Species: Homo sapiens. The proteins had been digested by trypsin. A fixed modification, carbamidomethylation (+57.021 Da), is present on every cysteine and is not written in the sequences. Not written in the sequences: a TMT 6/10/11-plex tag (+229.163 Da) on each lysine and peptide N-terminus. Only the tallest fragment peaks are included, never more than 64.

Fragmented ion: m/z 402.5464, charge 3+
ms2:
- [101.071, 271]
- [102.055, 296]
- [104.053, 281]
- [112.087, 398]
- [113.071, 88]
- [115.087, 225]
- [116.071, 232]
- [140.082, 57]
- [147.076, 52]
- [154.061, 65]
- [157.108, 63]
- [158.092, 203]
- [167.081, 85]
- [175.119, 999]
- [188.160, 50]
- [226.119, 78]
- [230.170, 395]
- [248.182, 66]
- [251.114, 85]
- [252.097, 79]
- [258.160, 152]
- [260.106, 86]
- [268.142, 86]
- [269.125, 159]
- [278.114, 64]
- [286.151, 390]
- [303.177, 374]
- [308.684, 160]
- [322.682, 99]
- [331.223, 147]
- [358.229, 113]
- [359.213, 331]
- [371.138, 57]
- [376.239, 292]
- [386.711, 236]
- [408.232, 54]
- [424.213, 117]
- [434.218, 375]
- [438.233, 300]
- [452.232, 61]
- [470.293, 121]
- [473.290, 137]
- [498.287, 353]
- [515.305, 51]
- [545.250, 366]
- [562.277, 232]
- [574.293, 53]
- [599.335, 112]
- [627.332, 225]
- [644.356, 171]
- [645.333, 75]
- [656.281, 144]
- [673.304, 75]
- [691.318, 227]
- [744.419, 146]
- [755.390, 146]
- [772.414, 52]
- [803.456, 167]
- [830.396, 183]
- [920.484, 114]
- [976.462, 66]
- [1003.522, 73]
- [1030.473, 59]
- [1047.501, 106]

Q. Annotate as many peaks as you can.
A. y1 at 175.119, y2 at 303.177, y3 at 434.218, y4 at 562.277, y5 at 691.318, y6^2 at 424.213, b1 at 359.213, b2^2 at 258.160, b3 at 644.356, b3^2 at 322.682, b4 at 772.414, b4^2 at 386.711, b5^2 at 452.232, y1-18 at 157.108, y1-17 at 158.092, y2-17 at 286.151, y4-17 at 545.250, y5-18 at 673.304, y6-17 at 830.396, b2-17 at 498.287, b3-17 at 627.332, b4-17 at 755.390, a4 at 744.419, int(QM) at 260.106, immonium Q at 101.071, immonium E at 102.055, immonium M at 104.053, immonium R-17 at 112.087, whole tag at 230.170

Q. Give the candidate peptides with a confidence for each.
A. EREQMQR, 99%

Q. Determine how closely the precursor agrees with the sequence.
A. The computed m/z is 402.5468; the error is therefore -1.0 ppm.

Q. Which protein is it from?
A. Serine/threonine-protein kinase 10 (STK10, O94804), residues 780 to 786.

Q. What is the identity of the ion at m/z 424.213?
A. The annotation at m/z 424.213 is y6^2, which stands for the last 6 residues (REQMQR), charge 2+.